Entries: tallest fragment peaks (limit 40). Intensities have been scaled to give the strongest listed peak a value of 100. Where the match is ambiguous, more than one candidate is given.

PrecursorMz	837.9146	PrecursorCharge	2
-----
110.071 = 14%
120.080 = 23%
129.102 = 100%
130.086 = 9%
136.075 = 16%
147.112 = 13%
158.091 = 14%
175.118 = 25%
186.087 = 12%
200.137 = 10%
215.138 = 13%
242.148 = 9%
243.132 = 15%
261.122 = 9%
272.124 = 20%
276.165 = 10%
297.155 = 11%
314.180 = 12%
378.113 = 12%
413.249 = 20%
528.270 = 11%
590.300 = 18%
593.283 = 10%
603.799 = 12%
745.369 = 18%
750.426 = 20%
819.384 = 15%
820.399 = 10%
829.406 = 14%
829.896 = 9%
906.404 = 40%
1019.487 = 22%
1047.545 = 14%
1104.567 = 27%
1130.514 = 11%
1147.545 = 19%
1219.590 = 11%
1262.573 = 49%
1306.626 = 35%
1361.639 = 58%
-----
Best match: NAKVDQLSNDVNAMR
Confidence: high
Modified residues: none
Share of listed intensity explained: 49%
Neutral mass: 1673.815 Da
Peptide ends: one end was not made by the enzyme
Order not fixed by the main ion series: N1-A2, N9-D10, V11-M14
Annotation: a2 (158.091), y1 (175.118), b2 (186.087), int. AK (200.137), int. QL (242.148), b3-NH3 (297.155), b3 (314.180), b4 (413.249), b5 (528.270), y5 (590.300), y13²⁺ (745.369), y7 (819.384), p-NH3²⁺ (829.406), y8 (906.404), y9 (1019.487), y10-NH3 (1130.514), y10 (1147.545), y11 (1262.573), y12 (1361.639)

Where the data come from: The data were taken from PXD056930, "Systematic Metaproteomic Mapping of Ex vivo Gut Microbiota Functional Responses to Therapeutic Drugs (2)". Experimental condition: organism: human gut metagenome; material: feces (ex vivo cultured gut microbiota). Cleavage enzyme: trypsin. How were the spectra acquired? On Orbitrap Exploris 480, using HCD.